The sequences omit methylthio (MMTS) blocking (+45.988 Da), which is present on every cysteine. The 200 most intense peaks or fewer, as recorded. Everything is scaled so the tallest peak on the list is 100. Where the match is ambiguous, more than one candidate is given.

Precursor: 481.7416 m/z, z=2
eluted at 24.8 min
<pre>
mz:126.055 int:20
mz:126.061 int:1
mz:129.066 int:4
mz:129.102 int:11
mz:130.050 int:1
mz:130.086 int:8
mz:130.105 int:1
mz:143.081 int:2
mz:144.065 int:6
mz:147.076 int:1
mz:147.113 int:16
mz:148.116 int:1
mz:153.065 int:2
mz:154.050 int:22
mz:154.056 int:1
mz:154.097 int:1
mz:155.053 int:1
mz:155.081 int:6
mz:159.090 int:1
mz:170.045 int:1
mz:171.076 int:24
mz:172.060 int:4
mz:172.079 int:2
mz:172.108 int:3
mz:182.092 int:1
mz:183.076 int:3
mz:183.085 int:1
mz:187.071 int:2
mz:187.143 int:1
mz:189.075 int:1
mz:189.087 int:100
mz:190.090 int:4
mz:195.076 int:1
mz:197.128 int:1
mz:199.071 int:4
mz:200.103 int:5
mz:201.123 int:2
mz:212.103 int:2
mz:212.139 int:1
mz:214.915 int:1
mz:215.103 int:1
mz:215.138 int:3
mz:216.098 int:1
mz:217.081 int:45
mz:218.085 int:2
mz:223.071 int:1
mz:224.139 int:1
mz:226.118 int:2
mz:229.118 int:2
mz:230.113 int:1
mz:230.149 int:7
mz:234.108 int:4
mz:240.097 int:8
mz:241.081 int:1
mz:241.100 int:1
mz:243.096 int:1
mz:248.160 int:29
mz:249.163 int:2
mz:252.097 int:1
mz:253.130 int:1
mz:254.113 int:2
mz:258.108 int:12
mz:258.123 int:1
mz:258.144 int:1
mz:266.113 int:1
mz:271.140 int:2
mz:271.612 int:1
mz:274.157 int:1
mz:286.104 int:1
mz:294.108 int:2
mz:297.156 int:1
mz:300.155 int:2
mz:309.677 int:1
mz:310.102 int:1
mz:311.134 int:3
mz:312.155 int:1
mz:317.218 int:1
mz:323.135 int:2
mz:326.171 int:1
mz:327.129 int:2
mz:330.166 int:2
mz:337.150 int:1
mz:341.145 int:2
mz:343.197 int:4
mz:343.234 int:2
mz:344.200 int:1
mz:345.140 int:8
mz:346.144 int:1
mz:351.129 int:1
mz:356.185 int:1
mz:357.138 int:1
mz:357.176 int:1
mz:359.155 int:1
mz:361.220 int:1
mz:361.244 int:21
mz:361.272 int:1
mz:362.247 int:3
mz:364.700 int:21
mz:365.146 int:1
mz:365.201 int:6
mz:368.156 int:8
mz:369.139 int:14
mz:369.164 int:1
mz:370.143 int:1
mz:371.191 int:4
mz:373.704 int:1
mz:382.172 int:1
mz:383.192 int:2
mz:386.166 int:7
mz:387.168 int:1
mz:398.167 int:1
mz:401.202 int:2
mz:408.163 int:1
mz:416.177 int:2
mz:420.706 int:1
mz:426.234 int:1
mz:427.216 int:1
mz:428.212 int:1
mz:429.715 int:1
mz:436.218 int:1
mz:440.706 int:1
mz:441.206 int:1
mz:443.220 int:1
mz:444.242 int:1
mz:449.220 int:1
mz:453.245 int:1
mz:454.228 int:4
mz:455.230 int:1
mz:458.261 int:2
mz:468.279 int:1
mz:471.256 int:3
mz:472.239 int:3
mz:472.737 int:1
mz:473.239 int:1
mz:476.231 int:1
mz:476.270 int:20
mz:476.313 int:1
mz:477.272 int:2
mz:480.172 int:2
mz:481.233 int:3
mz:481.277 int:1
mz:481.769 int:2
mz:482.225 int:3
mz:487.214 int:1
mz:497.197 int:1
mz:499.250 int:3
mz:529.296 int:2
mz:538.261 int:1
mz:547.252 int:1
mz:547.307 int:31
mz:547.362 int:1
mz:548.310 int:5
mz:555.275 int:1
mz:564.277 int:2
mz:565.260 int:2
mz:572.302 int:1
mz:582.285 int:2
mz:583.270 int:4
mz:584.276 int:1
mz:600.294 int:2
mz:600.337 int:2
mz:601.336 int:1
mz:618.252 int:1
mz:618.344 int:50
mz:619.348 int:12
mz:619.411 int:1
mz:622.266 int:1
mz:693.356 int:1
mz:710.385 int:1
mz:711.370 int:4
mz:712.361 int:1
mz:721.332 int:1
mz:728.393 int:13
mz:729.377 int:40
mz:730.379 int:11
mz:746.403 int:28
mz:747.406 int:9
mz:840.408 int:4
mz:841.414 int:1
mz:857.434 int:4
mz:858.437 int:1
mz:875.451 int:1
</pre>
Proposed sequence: SEQAADLTK
Match confidence: 99%
Other candidates: none in contention
Modifications: none
Molecular formula: C39H67N11O17
Theoretical neutral mass: 961.4716 Da
Precursor mass error: -3.1 ppm
Bonds covered: 8 of 8
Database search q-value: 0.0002
Annotated peaks:
- 147.113: y1
- 248.160: y2
- 361.244: y3
- 476.270: y4
- 547.307: y5
- 274.157: y5 2+
- 618.344: y6
- 309.677: y6 2+
- 746.403: y7
- 373.704: y7 2+
- 875.451: y8
- 217.081: b2
- 345.140: b3
- 416.177: b4
- 487.214: b5
- 129.102: y1-H2O
- 130.086: y1-NH3
- 230.149: y2-H2O
- 343.234: y3-H2O
- 458.261: y4-H2O
- 529.296: y5-H2O
- 600.337: y6-H2O
- 728.393: y7-H2O
- 729.377: y7-NH3
- 364.700: y7-H2O 2+
- 857.434: y8-H2O
- 429.715: y8-NH3 2+
- 199.071: b2-H2O
- 327.129: b3-H2O
- 398.167: b4-H2O
- 189.087: a2
- 143.081: int AA
- 172.108: int QA-CO
- 187.071: int AD
- 187.143: int LT-CO
- 197.128: int LT-H2O
- 200.103: int QA
- 201.123: int DL-CO
- 215.138: int LT
- 229.118: int DL
- 230.113: int EQ-CO
- 240.097: int EQ-H2O
- 258.108: int EQ
- 271.140: int QAA
- 300.155: int ADL
- 312.155: int DLT-H2O
- 330.166: int DLT
- 371.191: int AADL
- 386.166: int QAAD
- 401.202: int ADLT
- 130.105: y1-H2O isotope
- 148.116: y1 isotope
- 190.090: a2 isotope
- 218.085: b2 isotope
- 241.100: int EQ-H2O isotope
- 249.163: y2 isotope
- 346.144: b3 isotope
- 362.247: y3 isotope
- 365.201: y7-H2O 2+ isotope
- 387.168: int QAAD isotope
- 477.272: y4 isotope
- 548.310: y5 isotope
- 601.336: y6-H2O isotope
- 619.348: y6 isotope
- 730.379: y7-NH3 isotope
- 747.406: y7 isotope
- 858.437: y8-H2O isotope

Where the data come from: Organism: Marchantia polymorpha. The digestion used trypsin. MS instrument: Orbitrap Exploris 480 | fragmentation: HCD.